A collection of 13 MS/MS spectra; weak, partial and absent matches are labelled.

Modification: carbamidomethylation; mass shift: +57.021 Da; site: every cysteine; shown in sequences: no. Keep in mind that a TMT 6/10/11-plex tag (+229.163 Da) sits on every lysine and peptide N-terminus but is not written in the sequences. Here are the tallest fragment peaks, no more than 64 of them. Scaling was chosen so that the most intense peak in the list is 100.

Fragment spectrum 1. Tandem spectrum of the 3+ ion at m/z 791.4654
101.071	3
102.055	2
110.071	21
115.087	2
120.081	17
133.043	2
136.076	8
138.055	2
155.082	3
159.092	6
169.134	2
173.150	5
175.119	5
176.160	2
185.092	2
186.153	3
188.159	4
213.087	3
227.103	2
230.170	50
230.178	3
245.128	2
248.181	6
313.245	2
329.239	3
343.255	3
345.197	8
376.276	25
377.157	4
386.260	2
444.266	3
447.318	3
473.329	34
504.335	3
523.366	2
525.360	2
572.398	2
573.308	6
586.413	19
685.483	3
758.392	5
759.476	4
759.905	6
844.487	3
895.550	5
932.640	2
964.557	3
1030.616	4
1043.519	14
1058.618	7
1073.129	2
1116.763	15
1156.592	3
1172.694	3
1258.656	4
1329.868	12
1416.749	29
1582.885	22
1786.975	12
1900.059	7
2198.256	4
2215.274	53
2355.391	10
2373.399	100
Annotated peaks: 101.07 is imm Q, 102.06 is imm E, 159.09 is imm W, 230.17 is whole tag, 345.20 is b1, 376.28 is y1, 444.27 is b2, 473.33 is y2, 572.40 is y6++, 573.31 is b3, 586.41 is y3, 758.39 is b5, 1043.52 is b8, 1329.87 is y7, 1786.98 is b12, 1900.06 is b13
What it could be:
  DVEGQGLDWSLKIPK | 99%

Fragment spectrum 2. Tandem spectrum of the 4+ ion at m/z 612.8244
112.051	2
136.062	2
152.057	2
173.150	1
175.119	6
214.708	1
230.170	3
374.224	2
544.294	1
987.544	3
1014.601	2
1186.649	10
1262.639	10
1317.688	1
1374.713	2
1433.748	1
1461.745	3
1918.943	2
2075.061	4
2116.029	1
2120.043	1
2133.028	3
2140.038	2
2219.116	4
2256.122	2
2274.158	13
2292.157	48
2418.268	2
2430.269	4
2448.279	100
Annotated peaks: 175.12 is y1, 230.17 is whole tag, 374.22 is b2, 544.29 is b4, 987.54 is y7, 1014.60 is b6, 1186.65 is b8, 1262.64 is y10, 1317.69 is b9, 1374.71 is b10, 1433.75 is a11, 1461.75 is b11, 2075.06 is y16, 2274.16 is b17, 2448.28 is prec
What it could be:
  GSP[Oxidation]GP[Oxidation]KGDMGSP[Oxidation]GP[Oxidation]KGDR | 40%

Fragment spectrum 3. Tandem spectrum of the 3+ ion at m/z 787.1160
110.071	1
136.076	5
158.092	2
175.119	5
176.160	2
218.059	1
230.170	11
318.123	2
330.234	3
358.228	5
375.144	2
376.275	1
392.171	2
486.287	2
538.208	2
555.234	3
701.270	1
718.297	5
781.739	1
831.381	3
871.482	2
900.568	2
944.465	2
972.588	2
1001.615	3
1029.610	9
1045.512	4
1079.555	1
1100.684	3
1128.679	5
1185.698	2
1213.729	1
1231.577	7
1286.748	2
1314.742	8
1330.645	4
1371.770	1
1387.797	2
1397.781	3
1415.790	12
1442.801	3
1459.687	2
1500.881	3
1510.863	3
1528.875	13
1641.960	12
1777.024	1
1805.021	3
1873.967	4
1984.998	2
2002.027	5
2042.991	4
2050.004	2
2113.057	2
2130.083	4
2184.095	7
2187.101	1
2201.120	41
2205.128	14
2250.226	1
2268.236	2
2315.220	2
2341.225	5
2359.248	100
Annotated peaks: 230.17 is whole tag, 376.28 is y1, 972.59 is b4, 1213.73 is b6, 1442.80 is b8
What it could be:
  EKQQIQNDLNQWK | 55%

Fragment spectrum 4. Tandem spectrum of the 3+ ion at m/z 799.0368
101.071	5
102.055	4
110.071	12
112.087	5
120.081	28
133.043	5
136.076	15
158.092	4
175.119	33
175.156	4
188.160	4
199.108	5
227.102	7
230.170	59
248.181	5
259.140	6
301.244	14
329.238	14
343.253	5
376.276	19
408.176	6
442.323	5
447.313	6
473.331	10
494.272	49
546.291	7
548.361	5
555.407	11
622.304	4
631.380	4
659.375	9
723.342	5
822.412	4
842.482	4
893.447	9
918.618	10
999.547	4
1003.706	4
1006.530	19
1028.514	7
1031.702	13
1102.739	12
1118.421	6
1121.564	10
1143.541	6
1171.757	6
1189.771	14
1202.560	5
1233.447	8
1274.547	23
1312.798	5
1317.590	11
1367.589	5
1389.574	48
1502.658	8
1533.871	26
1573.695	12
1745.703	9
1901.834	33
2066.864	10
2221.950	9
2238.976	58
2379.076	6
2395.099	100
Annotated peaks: 112.09 is imm R-NH3, 120.08 is imm F, 133.04 is imm C(cam), 158.09 is y1-NH3, 175.12 is y1, 230.17 is whole tag, 259.14 is y2-NH3, 301.24 is a1, 329.24 is b1, 494.27 is y4, 546.29 is b3, 631.38 is a4, 659.38 is b4, 723.34 is y6, 822.41 is y7, 893.45 is y8, 1006.53 is y9, 1121.56 is y10, 1274.55 is b9, 1389.57 is b10, 1502.66 is b11, 1573.70 is b12, 1901.83 is b15, 2066.86 is y18, 2395.10 is prec
What it could be:
  VCGLCGNFDDIAVNDFATR and a sodium ion in place of a proton (+21.982 Da), position not fixed by the fragments | 90%

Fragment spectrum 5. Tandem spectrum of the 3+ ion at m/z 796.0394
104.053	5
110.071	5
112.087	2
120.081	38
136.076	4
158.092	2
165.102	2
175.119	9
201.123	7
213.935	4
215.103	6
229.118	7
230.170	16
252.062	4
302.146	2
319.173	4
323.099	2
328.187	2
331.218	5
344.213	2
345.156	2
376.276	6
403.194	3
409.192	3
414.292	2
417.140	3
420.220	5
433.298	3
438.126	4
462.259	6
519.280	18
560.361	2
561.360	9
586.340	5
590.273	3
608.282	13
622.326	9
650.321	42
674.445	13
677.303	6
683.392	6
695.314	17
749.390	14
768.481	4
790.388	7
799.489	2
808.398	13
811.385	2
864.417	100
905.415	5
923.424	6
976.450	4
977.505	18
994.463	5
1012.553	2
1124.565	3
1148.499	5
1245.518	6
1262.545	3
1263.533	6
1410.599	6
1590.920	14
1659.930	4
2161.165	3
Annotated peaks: 104.05 is imm M, 112.09 is imm R-NH3, 120.08 is imm F, 158.09 is y1-NH3, 175.12 is y1, 201.12 is int LS, 215.10 is int VD, 229.12 is int DI, 230.17 is whole tag, 302.15 is y3-NH3, 319.17 is y3, 328.19 is int VDI, 331.22 is b1, 403.19 is y4-NH3, 420.22 is y4, 462.26 is b2, 519.28 is b3, 590.27 is y6-H2O, 608.28 is y6, 622.33 is a4, 650.32 is b4, 677.30 is y7-H2O, 695.31 is y7, 749.39 is b5, 790.39 is y8-H2O, 808.40 is y8, 864.42 is b6, 905.42 is y9-H2O, 923.42 is y9, 976.45 is y10-H2O, 977.51 is b7, 994.46 is y10, 1124.57 is b8, 1148.50 is y12, 1245.52 is y13-NH3, 1262.55 is y13
What it could be:
  TMGMVDIFNGD[Dehydrated]ADLSGMTGSR | 85%

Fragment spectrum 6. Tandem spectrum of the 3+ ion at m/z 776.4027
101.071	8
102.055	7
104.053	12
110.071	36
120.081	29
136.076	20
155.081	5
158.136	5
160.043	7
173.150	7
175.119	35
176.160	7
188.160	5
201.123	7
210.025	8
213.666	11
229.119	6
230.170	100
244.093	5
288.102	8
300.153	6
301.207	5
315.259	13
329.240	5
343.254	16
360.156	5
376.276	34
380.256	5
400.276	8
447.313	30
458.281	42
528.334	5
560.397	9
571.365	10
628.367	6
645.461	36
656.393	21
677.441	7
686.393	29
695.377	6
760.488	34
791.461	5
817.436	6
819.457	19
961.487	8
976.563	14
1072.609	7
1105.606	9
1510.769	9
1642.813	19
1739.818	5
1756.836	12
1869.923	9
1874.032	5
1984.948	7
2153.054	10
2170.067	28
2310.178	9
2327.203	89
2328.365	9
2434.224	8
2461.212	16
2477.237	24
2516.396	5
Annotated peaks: 102.06 is imm E, 104.05 is imm M, 120.08 is imm F, 175.12 is y1, 230.17 is whole tag, 315.26 is a1, 343.25 is b1, 458.28 is b2, 571.37 is b3, 645.46 is y3, 686.39 is b4, 760.49 is y4, 817.44 is b5, 961.49 is b7, 976.56 is y6, 1105.61 is y7, 1510.77 is y11, 1739.82 is y13-NH3, 1756.84 is y13, 1869.92 is y14, 1984.95 is y15, 2327.20 is prec
What it could be:
  IDIN[Deamidated]MSGFNETDDLKR | 99%

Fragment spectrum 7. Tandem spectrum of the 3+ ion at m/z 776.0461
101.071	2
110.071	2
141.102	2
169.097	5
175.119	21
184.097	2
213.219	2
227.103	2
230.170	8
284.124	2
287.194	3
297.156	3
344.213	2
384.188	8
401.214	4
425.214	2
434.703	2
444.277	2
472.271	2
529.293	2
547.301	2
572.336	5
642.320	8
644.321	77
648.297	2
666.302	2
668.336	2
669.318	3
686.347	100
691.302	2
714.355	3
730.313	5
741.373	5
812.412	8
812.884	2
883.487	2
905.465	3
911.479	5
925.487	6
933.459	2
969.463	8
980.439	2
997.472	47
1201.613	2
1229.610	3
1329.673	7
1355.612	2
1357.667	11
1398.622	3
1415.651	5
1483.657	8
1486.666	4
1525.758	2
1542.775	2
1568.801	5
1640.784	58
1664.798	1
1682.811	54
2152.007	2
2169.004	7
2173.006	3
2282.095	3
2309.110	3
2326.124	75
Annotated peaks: no ion series assigned
What it could be: unassigned

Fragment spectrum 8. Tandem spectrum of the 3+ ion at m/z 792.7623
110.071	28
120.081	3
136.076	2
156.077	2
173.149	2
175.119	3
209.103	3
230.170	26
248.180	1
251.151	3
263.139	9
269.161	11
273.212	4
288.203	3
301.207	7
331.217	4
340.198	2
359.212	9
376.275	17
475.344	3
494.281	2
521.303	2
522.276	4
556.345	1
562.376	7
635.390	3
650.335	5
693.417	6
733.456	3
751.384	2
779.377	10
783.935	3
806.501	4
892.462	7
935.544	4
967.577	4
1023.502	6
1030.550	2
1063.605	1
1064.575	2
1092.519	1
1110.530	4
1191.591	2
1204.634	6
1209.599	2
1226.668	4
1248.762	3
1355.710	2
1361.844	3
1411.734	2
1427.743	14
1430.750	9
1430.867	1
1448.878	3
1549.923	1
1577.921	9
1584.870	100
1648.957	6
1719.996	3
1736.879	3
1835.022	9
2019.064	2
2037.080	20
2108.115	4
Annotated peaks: 110.07 is imm H, 230.17 is whole tag, 251.15 is y2-H2O, 269.16 is y2, 273.21 is a1, 301.21 is b1, 340.20 is y3, 1248.76 is b11, 1361.84 is b12, 1430.87 is b13-H2O, 1448.88 is b13, 1549.92 is a14, 1577.92 is b14, 1648.96 is b15, 1720.00 is b16, 1835.02 is b17, 2019.06 is b19-H2O, 2037.08 is b19, 2108.12 is b20
What it could be:
  APVIRPGGTLGLSEAADSDAHL | 90%

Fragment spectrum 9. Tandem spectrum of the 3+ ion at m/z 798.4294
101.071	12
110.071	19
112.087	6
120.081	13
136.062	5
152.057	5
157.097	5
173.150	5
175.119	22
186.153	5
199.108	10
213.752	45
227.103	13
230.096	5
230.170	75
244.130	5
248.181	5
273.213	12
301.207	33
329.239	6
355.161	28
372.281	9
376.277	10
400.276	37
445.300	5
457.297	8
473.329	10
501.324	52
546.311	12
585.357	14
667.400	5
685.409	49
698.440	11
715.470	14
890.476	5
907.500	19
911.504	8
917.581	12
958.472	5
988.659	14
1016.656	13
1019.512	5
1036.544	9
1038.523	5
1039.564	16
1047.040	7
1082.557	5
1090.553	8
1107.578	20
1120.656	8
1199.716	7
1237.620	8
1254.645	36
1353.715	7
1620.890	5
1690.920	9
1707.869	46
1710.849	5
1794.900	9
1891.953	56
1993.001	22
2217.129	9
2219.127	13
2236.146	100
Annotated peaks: 101.07 is imm Q, 112.09 is imm R-NH3, 120.08 is imm F, 175.12 is y1, 199.11 is int TP, 227.10 is int PE, 230.17 is whole tag, 273.21 is a1, 301.21 is b1, 355.16 is int PEQ, 372.28 is a2, 400.28 is b2, 473.33 is a3, 501.32 is b3, 667.40 is b5-H2O, 685.41 is b5, 890.48 is y5-NH3, 907.50 is y5, 911.50 is b7, 1019.51 is y6-NH3, 1036.54 is y6, 1039.56 is b8, 1090.55 is y7-NH3, 1107.58 is y7, 1237.62 is y8-NH3, 1254.65 is y8, 1353.72 is y9, 1707.87 is y12, 1794.90 is y13, 1891.95 is y14, 1993.00 is y15
What it could be:
  AVTPSPEQVFAECSQKR via the M+1 peak | 99%

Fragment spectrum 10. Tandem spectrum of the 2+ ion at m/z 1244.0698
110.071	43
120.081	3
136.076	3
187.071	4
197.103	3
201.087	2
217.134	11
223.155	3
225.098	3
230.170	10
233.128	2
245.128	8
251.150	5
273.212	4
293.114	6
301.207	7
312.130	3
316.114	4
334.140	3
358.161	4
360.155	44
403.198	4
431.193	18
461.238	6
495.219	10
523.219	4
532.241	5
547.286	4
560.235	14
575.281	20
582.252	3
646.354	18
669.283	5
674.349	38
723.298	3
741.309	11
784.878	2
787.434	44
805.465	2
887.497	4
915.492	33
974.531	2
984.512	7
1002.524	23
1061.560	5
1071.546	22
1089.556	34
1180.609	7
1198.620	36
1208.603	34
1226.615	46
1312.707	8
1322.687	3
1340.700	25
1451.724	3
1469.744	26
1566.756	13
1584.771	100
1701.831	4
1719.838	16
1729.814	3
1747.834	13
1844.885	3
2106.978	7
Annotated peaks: no ion series assigned
What it could be: not identified

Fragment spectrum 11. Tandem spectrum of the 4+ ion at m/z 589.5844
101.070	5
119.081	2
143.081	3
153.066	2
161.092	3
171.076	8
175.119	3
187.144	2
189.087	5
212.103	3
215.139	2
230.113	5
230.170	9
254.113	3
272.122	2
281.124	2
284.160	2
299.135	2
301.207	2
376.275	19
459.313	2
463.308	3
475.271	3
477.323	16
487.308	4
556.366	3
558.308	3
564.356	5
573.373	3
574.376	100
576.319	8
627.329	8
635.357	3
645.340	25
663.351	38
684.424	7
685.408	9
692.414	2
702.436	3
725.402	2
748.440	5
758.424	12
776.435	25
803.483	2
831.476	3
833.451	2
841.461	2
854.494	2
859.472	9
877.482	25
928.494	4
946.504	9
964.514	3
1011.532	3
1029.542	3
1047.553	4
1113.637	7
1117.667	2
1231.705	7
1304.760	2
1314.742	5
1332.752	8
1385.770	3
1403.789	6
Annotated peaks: 101.07 is imm Q, 230.17 is whole tag, 376.28 is y1, 463.31 is y2, 564.36 is y3, 692.41 is y4, 1117.67 is b6, 1231.71 is b7, 1304.76 is a8, 1314.74 is b8-H2O, 1332.75 is b8, 1385.77 is b9-H2O, 1403.79 is b9
What it could be:
  NKEVSTNTAM[Oxidation]IQTSK | 90%

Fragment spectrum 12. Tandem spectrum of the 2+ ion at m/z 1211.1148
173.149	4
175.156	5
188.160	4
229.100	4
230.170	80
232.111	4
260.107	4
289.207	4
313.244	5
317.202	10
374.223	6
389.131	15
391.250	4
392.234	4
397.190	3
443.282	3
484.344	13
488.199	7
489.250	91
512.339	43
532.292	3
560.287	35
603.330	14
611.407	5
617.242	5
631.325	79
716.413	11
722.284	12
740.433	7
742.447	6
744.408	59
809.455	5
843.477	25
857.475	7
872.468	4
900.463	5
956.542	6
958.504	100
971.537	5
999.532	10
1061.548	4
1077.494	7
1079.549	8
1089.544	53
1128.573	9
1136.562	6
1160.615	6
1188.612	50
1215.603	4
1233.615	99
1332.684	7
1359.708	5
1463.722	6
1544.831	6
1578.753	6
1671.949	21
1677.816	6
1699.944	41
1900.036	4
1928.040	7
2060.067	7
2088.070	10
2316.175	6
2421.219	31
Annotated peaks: 229.10 is int PM, 230.17 is whole tag, 232.11 is int CV-CO, 260.11 is int CV, 289.21 is a1, 317.20 is b1, 374.22 is b2, 389.13 is int PMC, 488.20 is int PMCV, 489.25 is b3, 512.34 is int PGK, 532.29 is a4, 560.29 is b4, 603.33 is a5, 611.41 is int VPGK, 617.24 is int PMCVE, 631.33 is b5, 716.41 is a6, 722.28 is y6, 740.43 is int PGKPM, 744.41 is b6, 843.48 is b7, 900.46 is int PGKPMC, 958.50 is b8, 1061.55 is a9, 1079.55 is y7, 1089.54 is b9, 1136.56 is y8, 1160.62 is a10, 1188.61 is b10, 1215.60 is y9-H2O, 1233.62 is y9, 1332.68 is y10, 1463.72 is y11, 1578.75 is y12, 1671.95 is a13, 1677.82 is y13, 1699.94 is b13, 1900.04 is a15, 1928.04 is b15, 2060.07 is a16, 2088.07 is b16, 2316.18 is b18, 2421.22 is prec
What it could be:
  SGDAAIVDMVPGKPMCVES | 99%

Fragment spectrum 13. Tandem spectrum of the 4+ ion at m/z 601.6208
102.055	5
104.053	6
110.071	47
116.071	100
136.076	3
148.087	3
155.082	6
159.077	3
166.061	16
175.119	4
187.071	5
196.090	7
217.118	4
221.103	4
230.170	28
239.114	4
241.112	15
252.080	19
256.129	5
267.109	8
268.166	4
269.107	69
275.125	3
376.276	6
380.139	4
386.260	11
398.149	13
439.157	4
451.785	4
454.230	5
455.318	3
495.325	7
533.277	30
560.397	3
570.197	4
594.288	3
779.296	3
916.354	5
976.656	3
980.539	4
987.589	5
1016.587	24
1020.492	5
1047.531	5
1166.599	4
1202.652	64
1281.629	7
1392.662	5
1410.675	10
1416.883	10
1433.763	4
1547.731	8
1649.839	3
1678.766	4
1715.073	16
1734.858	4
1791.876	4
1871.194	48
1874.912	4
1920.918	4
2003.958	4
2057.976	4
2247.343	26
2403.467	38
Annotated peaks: 102.06 is imm E, 230.17 is whole tag, 376.28 is y1, 533.28 is b3, 976.66 is y5, 987.59 is b5, 1416.88 is y9, 1871.19 is y11, 2403.47 is prec
What it could be:
  TSDPKPTIEVSGKK | 35%

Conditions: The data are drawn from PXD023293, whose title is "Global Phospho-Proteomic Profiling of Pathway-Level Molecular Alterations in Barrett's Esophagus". The material is from Homo sapiens. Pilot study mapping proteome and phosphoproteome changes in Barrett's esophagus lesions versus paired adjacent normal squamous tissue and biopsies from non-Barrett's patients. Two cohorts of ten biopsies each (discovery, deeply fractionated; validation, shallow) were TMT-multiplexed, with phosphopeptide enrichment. Proteins were digested with trypsin. The instrument in this experiment was Q Exactive HF-X. Note that fragments of known charge are reported as if singly charged.